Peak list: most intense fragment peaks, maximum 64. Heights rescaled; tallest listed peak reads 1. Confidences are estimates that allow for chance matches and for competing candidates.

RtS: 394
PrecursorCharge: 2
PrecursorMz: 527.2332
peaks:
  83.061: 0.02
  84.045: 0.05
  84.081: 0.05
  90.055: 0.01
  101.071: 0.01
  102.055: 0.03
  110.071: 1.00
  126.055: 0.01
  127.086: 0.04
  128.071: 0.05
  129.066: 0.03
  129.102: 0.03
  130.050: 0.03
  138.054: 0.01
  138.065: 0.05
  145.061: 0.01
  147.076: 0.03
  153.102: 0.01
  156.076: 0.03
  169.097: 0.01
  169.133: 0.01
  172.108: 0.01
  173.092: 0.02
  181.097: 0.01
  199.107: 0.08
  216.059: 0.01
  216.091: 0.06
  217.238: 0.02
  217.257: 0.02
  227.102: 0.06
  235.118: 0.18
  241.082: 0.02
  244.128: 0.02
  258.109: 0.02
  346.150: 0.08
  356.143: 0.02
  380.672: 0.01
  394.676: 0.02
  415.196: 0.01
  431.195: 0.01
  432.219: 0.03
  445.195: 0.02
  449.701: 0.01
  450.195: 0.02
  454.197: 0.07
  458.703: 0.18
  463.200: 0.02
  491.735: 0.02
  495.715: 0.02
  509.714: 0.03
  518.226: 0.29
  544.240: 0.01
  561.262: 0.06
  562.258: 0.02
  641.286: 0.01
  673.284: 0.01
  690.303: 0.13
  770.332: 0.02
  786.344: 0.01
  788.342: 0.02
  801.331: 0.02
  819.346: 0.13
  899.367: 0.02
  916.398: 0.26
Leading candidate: HPEEEREQ
P(correct): 99%
Modified residues: none | Monoisotopic mass: 1052.4523 Da | Error: -0.4 ppm | Share of listed intensity explained: 80% | Bond coverage: 6 of 7 | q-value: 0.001 | Protein: Pupal cuticle protein Edg-78E (HERILL_LOCUS13174, A0A7R8Z2D0) | Position in protein: 117-124 | Measured neutral mass: 1052.452 Da
What each peak is:
- 110.071: H immonium
- 518.226: prec-H2O++
- 916.398: y7
- 235.118: b2
- 458.703: y7++
- 690.303: y5
- 819.346: y6
- 346.150: b3-H2O
- 199.107: internal PE-CO
- 454.197: b7++
- 561.262: y4
- 227.102: internal PE
- 84.045: E-H2O immonium
- 147.076: y1
- 102.055: E immonium
- 432.219: y3
- 129.066: y1-H2O
- 130.050: y1-NH3
- 899.367: y7-NH3
- 356.143: internal PEE
- 801.331: y6-H2O
- 770.332: internal PEEERE
- 258.109: y2-H2O
- 445.195: b7-H2O++
- 673.284: y5-NH3
- 641.286: internal PEEER
- 101.071: Q immonium
- 380.672: b6-H2O++
- 415.196: y3-NH3
- 544.240: y4-NH3
- 449.701: y7-H2O++

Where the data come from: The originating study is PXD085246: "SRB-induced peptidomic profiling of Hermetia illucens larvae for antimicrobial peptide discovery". The analysed material came from Hermetia illucens. The sample: material: whole larvae; time: fifth-instar larvae, 24 h after challenge; treatment: untreated control; extract: 8 M urea lysate, ultrafiltration filtrate (peptides). Digestion protocol: none (no protease). Instrument: Q Exactive HF-X, HCD.